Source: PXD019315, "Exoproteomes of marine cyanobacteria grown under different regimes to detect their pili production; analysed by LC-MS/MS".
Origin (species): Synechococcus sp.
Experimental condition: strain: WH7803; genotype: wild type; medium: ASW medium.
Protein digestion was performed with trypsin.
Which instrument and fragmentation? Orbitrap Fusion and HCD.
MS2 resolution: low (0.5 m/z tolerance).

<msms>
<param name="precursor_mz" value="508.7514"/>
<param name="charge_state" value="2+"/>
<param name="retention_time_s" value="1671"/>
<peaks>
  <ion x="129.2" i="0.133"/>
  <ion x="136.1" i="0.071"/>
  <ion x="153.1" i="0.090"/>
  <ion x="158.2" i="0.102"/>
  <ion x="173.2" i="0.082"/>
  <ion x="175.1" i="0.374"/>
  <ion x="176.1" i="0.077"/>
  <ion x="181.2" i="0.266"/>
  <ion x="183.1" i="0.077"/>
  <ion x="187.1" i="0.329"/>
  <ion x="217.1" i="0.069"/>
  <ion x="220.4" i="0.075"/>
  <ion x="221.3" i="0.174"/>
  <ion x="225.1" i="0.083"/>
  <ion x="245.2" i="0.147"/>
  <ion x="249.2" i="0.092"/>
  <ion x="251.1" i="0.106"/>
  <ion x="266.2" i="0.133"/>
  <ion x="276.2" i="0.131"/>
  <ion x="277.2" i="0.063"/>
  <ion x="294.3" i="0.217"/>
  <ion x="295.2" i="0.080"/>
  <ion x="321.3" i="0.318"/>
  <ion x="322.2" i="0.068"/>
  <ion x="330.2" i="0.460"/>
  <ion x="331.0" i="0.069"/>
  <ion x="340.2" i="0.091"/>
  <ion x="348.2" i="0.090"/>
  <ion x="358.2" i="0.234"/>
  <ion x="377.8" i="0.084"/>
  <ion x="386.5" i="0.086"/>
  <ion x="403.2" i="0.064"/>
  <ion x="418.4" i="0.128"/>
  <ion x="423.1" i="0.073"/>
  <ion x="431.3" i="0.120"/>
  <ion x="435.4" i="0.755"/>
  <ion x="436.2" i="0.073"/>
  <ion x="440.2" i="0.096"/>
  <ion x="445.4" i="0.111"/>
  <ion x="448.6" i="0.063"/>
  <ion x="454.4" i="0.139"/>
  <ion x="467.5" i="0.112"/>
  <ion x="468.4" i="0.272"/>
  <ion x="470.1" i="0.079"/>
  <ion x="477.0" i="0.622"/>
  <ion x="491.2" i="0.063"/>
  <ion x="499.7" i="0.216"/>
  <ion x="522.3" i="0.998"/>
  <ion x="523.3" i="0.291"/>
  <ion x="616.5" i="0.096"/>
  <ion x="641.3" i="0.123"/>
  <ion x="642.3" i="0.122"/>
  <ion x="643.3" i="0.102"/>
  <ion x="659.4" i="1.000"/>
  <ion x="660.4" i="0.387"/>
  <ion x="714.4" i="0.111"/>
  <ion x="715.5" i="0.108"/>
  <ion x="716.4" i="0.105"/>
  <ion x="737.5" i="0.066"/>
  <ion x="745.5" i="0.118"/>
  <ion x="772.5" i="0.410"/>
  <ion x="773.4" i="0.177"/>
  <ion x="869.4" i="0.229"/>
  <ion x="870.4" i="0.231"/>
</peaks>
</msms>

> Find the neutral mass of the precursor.
Applying (m/z − 1.00728) × 2 yields 1015.488 Da.

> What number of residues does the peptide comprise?
The peptide has 8 residues.

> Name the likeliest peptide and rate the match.
  M(ox)PLHSPYR (confidence 0.99)

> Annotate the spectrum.
y5 at 659.4; y4 at 522.3; y3 at 435.4; a3 at 330.2; y6 at 772.5; y5 isotope at 660.4; y1 at 175.1; y4 isotope at 523.3; b3 at 358.2; y7 at 869.4; precursor-H2O(2+) at 499.7; y6 isotope at 773.4; b2 at 245.2; y5-H2O at 641.3; b3-H2O at 340.2; y3 isotope at 436.2; imm Y at 136.1; a2 at 217.1

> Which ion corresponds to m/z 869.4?
m/z 869.4 is due to y7, that is, the last 7 residues (PLHSPYR), charge 1+.

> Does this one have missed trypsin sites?
Zero missed sites.